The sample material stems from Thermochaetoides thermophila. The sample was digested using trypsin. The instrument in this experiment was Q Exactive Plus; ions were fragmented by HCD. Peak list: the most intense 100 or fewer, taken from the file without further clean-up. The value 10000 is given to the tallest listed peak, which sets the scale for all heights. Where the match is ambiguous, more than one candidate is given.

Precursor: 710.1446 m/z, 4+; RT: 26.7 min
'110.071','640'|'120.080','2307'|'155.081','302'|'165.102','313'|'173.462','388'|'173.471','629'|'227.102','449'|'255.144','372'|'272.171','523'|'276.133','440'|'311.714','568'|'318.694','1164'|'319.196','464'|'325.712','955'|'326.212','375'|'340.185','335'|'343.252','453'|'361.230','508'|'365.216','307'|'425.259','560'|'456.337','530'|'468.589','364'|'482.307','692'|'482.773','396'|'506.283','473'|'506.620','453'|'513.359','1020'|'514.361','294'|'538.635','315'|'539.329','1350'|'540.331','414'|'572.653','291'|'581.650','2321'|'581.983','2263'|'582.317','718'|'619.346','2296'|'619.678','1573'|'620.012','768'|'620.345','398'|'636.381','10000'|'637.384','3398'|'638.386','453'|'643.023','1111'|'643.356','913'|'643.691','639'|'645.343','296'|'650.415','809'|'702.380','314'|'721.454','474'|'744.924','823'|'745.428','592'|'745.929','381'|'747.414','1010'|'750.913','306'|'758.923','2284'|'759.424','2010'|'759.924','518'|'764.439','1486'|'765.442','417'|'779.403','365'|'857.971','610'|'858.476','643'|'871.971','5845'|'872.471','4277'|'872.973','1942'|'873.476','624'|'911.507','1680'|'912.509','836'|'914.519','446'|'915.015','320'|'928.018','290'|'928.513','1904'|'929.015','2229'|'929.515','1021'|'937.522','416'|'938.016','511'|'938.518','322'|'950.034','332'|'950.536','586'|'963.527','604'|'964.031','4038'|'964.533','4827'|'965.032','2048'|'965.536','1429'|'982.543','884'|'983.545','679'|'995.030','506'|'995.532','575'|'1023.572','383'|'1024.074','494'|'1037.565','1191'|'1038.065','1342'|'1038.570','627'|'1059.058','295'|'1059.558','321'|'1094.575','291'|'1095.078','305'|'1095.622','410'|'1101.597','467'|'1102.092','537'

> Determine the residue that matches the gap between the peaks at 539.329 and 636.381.
The step is 97.052; proline (P) has residue mass 97.053 and matches it.

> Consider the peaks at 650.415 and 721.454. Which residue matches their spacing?
The gap is 71.039, which matches alanine (A), residue mass 71.037.

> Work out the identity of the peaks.
| m/z | ion |
|---|---|
| 272.171 | y2 |
| 482.307 | y4 |
| 539.329 | y5 |
| 636.381 | y6 |
| 318.694 | y6++ |
| 764.439 | y7 |
| 911.507 | y8 |
| 982.543 | y9 |
| 1095.622 | y10 |
| 937.522 | y17++ |
| 995.030 | y18++ |
| 1059.058 | y19++ |
| 1094.575 | y20++ |
| 343.252 | b1 |
| 456.337 | b2 |
| 513.359 | b3 |
| 650.415 | b4 |
| 325.712 | b4++ |
| 721.454 | b5 |
| 361.230 | b5++ |
| 425.259 | b6++ |
| 482.773 | b7++ |
| 702.380 | b11++ |
| 468.589 | b11+++ |
| 758.923 | b12++ |
| 506.283 | b12+++ |
| 538.635 | b13+++ |
| 871.971 | b14++ |
| 581.650 | b14+++ |
| 928.513 | b15++ |
| 619.346 | b15+++ |
| 964.031 | b16++ |
| 643.023 | b16+++ |
| 1037.565 | b17++ |
| 1101.597 | b18++ |
| 255.144 | y2-NH3 |
| 747.414 | y7-NH3 |
| 645.343 | b10-NH3++ |
| 155.081 | int PG |
| 227.102 | int EP |
| 276.133 | int FQ |
| 340.185 | int EPL |
| 365.216 | int PGPL |
| 110.071 | imm(H) |
| 120.080 | imm(F) |
| 319.196 | y6++ iso1 |
| 326.212 | b4++ iso1 |
| 506.620 | b12+++ iso1 |
| 514.361 | b3 iso1 |
| 540.331 | y5 iso1 |
| 581.983 | b14+++ iso1 |
| 582.317 | b14+++ iso2 |
| 619.678 | b15+++ iso1 |
| 620.012 | b15+++ iso2 |
| 620.345 | b15+++ iso3 |
| 637.384 | y6 iso1 |
| 638.386 | y6 iso2 |
| 643.356 | b16+++ iso1 |
| 643.691 | b16+++ iso2 |
| 759.424 | b12++ iso1 |
| 759.924 | b12++ iso2 |
| 765.442 | y7 iso1 |
| 872.471 | b14++ iso1 |
| 872.973 | b14++ iso2 |
| 873.476 | b14++ iso3 |
| 912.509 | y8 iso1 |
| 929.015 | b15++ iso1 |
| 929.515 | b15++ iso2 |
| 938.016 | y17++ iso1 |
| 938.518 | y17++ iso2 |
| 964.533 | b16++ iso1 |
| 965.032 | b16++ iso2 |
| 965.536 | b16++ iso3 |
| 983.545 | y9 iso1 |
| 995.532 | y18++ iso1 |
| 1038.065 | b17++ iso1 |
| 1038.570 | b17++ iso2 |
| 1059.558 | y19++ iso1 |
| 1095.078 | y20++ iso1 |
| 1102.092 | b18++ iso1 |

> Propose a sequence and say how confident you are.
[TMT6plex]-LIGHAQN[Deamidated]GREPLPELAFQPGPLPR [secure]

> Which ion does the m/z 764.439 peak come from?
m/z: 764.439 | Ion: y7 | Description: the last 7 residues (QPGPLPR), charge 1+

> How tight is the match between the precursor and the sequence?
The theoretical m/z is 710.1460, which gives an error of -2.0 ppm.

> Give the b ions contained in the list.
b1, b2, b3, b4, b5, b6, b7, b11, b12, b13, b14, b15, b16, b17 and b18.

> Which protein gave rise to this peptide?
Putative calcium ion binding protein (CTHT_0015240, G0S1Y0, Chaetomium thermophilum), residues 83 to 106.